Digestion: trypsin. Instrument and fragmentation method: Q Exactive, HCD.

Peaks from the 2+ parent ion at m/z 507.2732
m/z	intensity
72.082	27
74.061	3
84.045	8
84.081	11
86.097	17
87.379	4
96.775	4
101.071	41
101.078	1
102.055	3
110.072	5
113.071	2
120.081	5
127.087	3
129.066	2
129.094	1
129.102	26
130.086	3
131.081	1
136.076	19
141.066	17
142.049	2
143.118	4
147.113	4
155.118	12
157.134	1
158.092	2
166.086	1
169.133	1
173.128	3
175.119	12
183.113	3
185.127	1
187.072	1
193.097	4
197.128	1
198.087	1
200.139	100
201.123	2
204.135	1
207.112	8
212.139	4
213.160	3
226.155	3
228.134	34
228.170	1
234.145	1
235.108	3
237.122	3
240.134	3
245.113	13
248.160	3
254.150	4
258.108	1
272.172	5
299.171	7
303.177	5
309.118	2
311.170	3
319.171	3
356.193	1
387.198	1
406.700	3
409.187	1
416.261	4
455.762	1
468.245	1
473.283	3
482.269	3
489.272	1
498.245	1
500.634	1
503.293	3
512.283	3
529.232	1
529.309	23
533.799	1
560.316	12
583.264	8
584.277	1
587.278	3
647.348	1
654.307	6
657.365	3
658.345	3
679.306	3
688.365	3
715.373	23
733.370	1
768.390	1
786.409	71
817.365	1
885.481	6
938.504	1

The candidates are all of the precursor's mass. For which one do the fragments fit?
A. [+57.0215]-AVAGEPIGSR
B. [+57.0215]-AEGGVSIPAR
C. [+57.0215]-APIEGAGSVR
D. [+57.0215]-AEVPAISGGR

[+57.0215]-AVAGEPIGSR, choice A. Compare the matched b and y ions: 11 for A, 5 for B, 5 for C and 7 for D.

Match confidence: good
Fragment matches: immonium V 72.082, immonium E-H2O 84.045, immonium L/I 86.097, a1 101.071, immonium E 102.055, b1 129.066, y1-NH3 158.092, y1 175.119, internal-GE 187.072, a2 200.139, b2 228.134, internal-AGE 258.108, b3 299.171, y3 319.171, b4 356.193, y5-NH3 512.283, y5 529.309, y6 658.345, y7 715.373, y8 786.409, y9 885.481